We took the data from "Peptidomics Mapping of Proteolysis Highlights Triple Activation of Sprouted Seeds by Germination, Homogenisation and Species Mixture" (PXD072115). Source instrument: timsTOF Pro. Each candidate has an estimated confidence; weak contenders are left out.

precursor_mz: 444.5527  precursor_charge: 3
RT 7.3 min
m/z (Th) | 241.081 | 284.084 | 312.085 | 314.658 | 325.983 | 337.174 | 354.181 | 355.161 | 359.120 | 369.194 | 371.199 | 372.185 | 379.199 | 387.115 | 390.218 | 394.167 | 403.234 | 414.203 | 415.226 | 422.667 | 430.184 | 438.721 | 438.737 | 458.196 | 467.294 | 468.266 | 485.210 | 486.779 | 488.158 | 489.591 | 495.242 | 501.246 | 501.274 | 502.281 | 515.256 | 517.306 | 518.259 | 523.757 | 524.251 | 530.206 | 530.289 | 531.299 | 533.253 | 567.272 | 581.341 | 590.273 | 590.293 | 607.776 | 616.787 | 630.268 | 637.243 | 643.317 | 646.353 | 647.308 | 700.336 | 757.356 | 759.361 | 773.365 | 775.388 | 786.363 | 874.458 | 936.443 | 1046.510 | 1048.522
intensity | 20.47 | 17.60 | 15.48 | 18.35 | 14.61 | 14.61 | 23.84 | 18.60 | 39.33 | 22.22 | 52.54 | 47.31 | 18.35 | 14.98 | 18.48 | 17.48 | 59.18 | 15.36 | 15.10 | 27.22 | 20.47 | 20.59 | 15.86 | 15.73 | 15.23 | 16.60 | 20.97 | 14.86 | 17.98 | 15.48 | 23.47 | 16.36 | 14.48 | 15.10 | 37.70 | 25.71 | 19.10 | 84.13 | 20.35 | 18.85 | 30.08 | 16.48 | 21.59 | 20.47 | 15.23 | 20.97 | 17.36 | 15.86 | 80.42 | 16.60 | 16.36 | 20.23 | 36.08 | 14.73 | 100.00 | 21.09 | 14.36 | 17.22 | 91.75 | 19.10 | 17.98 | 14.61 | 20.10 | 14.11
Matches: {"VGEGDVEEKQNK": "99%"}
Mods: none | Formula: C54H90N16O23 | Monoisotopic mass: 1330.6365 Da | Matched intensity: 35% | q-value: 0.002 | Protein's organism: Cicer arietinum | Measured neutral mass: 1330.636 Da | Termini: one end was not made by the enzyme | Order taken from the database: G2-E3, K9-K12
What each peak is: 775.388 [y(6)], 523.757 [y(9)^2], 616.787 [y(11)^2], 371.199 [y(3)-18], 372.185 [y(3)-17], 359.120 [int. GEGD], 646.353 [y(5)], 517.306 [y(4)], 495.242 [y(8)^2], 1046.510 [y(9)], 379.199 [y(6)-18^2], 874.458 [y(7)], 607.776 [y(11)-18^2], 458.196 [b(5)]